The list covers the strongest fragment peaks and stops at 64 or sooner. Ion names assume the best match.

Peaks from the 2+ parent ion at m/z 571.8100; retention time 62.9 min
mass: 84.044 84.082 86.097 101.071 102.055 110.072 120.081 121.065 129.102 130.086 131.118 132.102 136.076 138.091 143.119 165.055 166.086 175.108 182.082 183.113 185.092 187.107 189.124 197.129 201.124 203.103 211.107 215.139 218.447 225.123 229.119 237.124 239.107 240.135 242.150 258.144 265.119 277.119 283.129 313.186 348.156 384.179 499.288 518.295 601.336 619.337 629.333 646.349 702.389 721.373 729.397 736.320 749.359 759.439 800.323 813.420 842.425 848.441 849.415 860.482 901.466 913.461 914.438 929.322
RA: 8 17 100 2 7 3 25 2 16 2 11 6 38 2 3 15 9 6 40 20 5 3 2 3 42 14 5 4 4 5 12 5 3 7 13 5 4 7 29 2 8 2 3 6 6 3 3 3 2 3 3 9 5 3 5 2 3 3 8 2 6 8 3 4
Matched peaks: E-H2O immonium = 84.044, K-NH3 immonium = 84.082, L/I immonium = 86.097, Q immonium = 101.071, E immonium = 102.055, F immonium = 120.081, Y immonium = 136.076, internal TT-CO = 175.108, y(1) = 182.082, internal TT-H2O = 185.092, internal IT-H2O = 197.129, internal TT = 203.103, internal IT = 215.139, b(2)-NH3 = 225.123, internal KE-H2O = 240.135, b(2) = 242.150, internal KE = 258.144, y(2)-H2O = 265.119, internal EF = 277.119, y(2) = 283.129, y(3) = 384.179, b(4) = 499.288, internal KEFI = 518.295, b(5)-NH3 = 629.333, b(5) = 646.349, b(6) = 759.439, b(7) = 860.482, y(7) = 901.466
Ranked matches: {"LQKEFITTY": "99%"}
Share of listed intensity explained: 60% | Backbone bonds with an ion: 6 of 8 | Source protein: Vesicle-trafficking protein SEC22a (SEC22A, Q96IW7) | Residues: 90-98 | Organism: Homo sapiens | Precursor neutral mass: 1141.605 Da

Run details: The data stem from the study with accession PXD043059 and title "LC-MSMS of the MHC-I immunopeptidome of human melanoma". The biological source of the sample is Homo sapiens. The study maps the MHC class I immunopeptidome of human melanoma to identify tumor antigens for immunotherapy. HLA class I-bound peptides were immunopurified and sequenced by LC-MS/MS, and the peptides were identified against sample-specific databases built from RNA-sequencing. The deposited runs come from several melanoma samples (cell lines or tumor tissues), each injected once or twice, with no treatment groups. Recorded for this sample: extract: MHC class I immunoprecipitated peptides. The peptides under study were measured in the absence of a protease digestion step. Instrument | orbitrap.